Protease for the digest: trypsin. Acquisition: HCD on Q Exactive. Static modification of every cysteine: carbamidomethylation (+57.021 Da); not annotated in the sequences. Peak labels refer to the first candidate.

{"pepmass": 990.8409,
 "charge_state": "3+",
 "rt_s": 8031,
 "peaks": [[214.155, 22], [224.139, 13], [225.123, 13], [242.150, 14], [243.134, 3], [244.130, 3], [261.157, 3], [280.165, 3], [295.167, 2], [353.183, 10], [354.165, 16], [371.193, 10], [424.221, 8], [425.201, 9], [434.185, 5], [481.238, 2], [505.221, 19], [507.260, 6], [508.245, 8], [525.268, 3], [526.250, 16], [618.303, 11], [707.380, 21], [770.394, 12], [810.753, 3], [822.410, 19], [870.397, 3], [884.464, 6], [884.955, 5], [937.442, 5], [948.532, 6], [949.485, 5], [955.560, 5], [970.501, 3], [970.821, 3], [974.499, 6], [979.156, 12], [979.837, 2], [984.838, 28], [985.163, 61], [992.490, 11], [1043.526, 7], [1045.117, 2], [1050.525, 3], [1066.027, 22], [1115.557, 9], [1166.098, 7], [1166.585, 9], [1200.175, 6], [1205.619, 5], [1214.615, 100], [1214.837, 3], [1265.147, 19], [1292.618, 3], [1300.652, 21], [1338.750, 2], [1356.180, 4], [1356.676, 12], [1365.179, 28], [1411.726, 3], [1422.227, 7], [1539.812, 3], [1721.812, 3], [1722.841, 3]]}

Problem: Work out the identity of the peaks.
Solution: 214.16 (a2), 224.14 (b2-H2O), 225.12 (b2-NH3), 242.15 (b2), 243.13 (internal LE), 353.18 (b3-H2O), 354.17 (b3-NH3), 371.19 (b3), 424.22 (b4-H2O), 425.20 (b4-NH3), 525.27 (b5-H2O), 526.25 (b5-NH3), 707.38 (y6), 770.39 (y13++), 822.41 (y7), 884.46 (y15++), 937.44 (y8), 970.50 (b9-NH3), 984.84 (p-H2O+++), 985.16 (p-NH3+++), 992.49 (y17++), 1050.53 (y9), 1066.03 (y18++), 1115.56 (y19++), 1166.10 (y20++), 1205.62 (y21-H2O++), 1214.62 (y21++), 1265.15 (y22++), 1300.65 (y23++), 1356.18 (y24-H2O++), 1356.68 (y24-NH3++), 1365.18 (y24++), 1539.81 (y13)

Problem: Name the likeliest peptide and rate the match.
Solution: QLEATPTVFSELDRYGLIDDSFNLAR (90%)

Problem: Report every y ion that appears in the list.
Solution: y6, y7, y8, y9, y13, y15, y17, y18, y19, y20, y21, y22, y23 and y24.

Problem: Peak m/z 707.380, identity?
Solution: At m/z 707.380: y6, corresponding to the last 6 residues (SFNLAR), charge 1+.

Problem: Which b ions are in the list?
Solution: b2 and b3.